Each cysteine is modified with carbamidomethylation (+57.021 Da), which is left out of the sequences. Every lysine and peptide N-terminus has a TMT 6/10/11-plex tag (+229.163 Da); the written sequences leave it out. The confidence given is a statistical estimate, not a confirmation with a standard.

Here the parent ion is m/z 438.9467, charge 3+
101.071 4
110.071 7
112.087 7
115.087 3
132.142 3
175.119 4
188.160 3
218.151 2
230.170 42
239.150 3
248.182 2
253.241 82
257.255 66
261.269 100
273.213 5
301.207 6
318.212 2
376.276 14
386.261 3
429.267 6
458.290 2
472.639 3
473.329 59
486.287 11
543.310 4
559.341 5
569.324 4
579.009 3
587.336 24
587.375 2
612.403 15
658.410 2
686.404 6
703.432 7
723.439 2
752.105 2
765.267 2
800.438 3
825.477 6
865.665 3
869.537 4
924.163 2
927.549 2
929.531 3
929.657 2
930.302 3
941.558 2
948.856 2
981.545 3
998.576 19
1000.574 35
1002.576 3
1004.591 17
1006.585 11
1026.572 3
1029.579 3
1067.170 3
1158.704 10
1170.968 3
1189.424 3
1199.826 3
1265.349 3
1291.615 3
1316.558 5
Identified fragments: 101.07 imm(Q), 112.09 imm(R-NH3), 230.17 intact tag, 273.21 a1, 301.21 b1, 376.28 y1, 429.27 b2, 458.29 a3, 473.33 y2, 486.29 b3, 559.34 a4, 569.32 b4-H2O, 587.34 b4, 612.40 y3-NH3, 658.41 a5, 686.40 b5, 825.48 b6-NH3, 869.54 y6-NH3
Candidate: AQGTVRPK
ID confidence: firm
Modifications: only the fixed ones; Molecular formula: C52[13C]8H105N15[15N]2O15; Monoisotopic mass: 1313.8185 Da; Error: -0.2 ppm; Bond coverage: 7 of 7; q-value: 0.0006; Residues whose order the peaks leave open: none

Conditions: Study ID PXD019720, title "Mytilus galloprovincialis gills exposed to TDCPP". Species: Mytilus galloprovincialis. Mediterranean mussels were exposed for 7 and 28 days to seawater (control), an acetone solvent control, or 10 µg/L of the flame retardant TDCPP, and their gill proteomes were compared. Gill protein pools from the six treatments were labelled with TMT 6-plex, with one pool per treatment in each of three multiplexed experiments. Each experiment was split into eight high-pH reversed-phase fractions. Conditions of this sample: run type: fraction series; material: gills; mixed conditions: control, solvent control (acetone) and TDCPP 10 µg/L at 7 and 28 days; extract: high pH reversed-phase peptide fraction; fraction: fraction 7. Protein cleavage by trypsin. Data were collected on LTQ Orbitrap Elite.